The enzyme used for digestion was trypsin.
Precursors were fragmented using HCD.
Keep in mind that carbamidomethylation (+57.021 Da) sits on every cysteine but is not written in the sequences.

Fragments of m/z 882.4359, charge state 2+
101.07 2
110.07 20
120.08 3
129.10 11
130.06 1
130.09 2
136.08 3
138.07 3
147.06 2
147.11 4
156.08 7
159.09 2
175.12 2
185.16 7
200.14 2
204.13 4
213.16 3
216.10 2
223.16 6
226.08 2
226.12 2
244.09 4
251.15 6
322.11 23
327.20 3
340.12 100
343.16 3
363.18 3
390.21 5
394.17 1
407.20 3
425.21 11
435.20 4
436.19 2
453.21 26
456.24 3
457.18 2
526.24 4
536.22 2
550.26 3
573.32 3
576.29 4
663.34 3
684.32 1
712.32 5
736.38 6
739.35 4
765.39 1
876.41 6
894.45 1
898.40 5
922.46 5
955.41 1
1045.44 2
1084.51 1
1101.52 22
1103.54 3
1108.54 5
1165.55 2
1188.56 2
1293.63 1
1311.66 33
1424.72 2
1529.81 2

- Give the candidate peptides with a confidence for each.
  1. SDHIPIPQHYWWGK, 0.99

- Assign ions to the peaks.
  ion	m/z
Imm-Q	101.07
Imm-H	110.07
y1-H2O+	129.10
y1-NH3+	130.09
Imm-Y	136.08
y1+	147.11
Imm-W	159.09
y2+	204.13
int HI-CO	223.16
int PQ	226.12
int HI	251.15
b3-H2O+	322.11
b3+	340.12
int PQH	363.18
y3+	390.21
a4+	425.21
b4-H2O+	435.20
b4+	453.21
int PQHY	526.24
b5+	550.26
y4+	576.29
b6+	663.34
int PQHYW	712.32
int PIPQHY	736.38
y5+	739.35
y6+	876.41
int PQHYWW	898.40
y8-NH3+	1084.51
y8+	1101.52
y10+	1311.66

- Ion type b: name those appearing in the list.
  b3, b4, b5 and b6.

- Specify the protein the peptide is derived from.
  Carboxypeptidase Z (CPZ, Q66K79), residues 343 to 356.